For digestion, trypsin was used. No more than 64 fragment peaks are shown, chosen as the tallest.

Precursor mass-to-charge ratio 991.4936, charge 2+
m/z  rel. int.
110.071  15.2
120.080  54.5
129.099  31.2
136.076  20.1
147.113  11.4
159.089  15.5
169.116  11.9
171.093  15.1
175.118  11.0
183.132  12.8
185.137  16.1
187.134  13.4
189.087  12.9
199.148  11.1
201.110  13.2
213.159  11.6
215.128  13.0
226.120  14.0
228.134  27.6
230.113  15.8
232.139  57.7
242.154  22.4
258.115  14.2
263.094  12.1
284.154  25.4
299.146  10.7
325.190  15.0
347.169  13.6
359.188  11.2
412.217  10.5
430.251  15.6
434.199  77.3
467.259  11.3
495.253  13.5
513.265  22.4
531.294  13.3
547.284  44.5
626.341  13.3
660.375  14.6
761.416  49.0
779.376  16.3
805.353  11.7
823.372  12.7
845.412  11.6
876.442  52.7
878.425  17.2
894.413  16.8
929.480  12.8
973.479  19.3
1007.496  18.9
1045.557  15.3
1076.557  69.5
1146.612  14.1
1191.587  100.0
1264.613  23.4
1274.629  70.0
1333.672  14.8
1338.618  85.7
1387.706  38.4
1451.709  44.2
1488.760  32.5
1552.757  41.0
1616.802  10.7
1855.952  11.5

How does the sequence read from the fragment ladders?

At charge 2+, a precursor m/z of 991.4936 gives a neutral mass of 1980.973 Da.

Start at 19.018 (water plus a proton) and follow the y series from the C-terminus:
y1 175.118: +156.100 = R
y2 232.139: +57.021 = G
y3 347.169: +115.030 = D
y4 434.199: +87.030 = S
y5 547.284: +113.085 = L/I
y6 660.375: +113.091 = L/I
y7 761.416: +101.041 = T
y8 876.442: +115.026 = D
y10 1076.557: +200.115 = a gap that could be L/I + S, or T + V
y11 1191.587: +115.030 = D
y12 1338.618: +147.031 = M(+15.99)
y13 1451.709: +113.091 = L/I
y14 1552.757: +101.048 = T
From the last y ion to the intact peptide (MH+): 429.22 = a gap that this step does not resolve

Stepping through the b ions from the N-terminus, beginning from a proton (1.007):
b2 189.087: +188.080 = a gap that could be G + M, or S + T
b4 359.188: +170.101 = a gap that could be A + V, or G + L/I

Across the two ladders, b 359.188 to the complement of y 1552.757: 71.04 = A

So far the sequence reads [188.080][170.101]ATLM[Oxidation]D[200.115]DTLLSDGR, with masses in place of the unread parts. Leu and Ile weigh the same, so both are written L.

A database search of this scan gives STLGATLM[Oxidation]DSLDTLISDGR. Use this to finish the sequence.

188.080: ST, 188.080 by calculation
170.101: LG, 170.106 by calculation
200.115: SL, 200.116 by calculation
Total: 1980.967 Da calculated, 1980.973 Da from the precursor.

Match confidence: 0.99
Ions assigned: y1 at 175.12, b2 at 189.09, int(GAT) at 230.11, y2 at 232.14, y3 at 347.17, b4 at 359.19, b5-H2O at 412.22, y4 at 434.20, b6-H2O at 513.27, y5 at 547.28, b7-H2O at 626.34, y6 at 660.38, y7 at 761.42, y8 at 876.44, y10 at 1076.56, y11 at 1191.59, y12-CH4SO at 1274.63, y12 at 1338.62, y13-CH4SO at 1387.71, y13 at 1451.71, y14-CH4SO at 1488.76, y14 at 1552.76, y16-CH4SO at 1616.80